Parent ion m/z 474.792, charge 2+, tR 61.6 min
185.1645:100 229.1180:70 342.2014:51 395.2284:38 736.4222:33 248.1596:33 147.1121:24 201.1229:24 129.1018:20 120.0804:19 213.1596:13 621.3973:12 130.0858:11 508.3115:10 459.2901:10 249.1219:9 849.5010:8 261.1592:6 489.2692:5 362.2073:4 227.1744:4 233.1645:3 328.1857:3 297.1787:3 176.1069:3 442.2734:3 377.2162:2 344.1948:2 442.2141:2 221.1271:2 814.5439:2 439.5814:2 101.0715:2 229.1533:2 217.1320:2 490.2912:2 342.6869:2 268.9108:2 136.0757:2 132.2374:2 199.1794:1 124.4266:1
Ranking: {"VIDLLFTK": "near certain, 99%"}
PTMs: none; Calculated mass: 947.5692 Da; Intensity explained: 93%; Protein match: Winged helix-turn-helix transcriptional regulator (HMPREF9195_01035, A0AA87TGV5); Residues: 234-241; Residues whose order the peaks leave open: none
Explained peaks: [(120.0804, "F immonium"), (129.1018, "y1-H2O"), (130.0858, "y1-NH3"), (147.1121, "y1"), (185.1645, "a2"), (199.1794, "internal LL-CO"), (201.1229, "internal ID-CO"), (213.1596, "b2"), (221.1271, "internal FT-CO"), (227.1744, "internal LL"), (229.1180, "internal ID"), (233.1645, "internal LF-CO"), (248.1596, "y2"), (249.1219, "internal FT"), (261.1592, "internal LF"), (328.1857, "b3"), (342.2014, "internal IDL"), (344.1948, "internal LFT-H2O"), (362.2073, "internal LFT"), (377.2162, "y3-H2O"), (395.2284, "y3"), (489.2692, "internal DLLF"), (508.3115, "y4"), (621.3973, "y5"), (736.4222, "y6"), (849.5010, "y7")]

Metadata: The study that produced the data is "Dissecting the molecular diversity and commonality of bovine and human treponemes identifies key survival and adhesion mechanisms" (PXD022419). Experimental condition: material: cell pellet. Proteins were digested with trypsin. Tandem mass spectra were obtained on Q Exactive.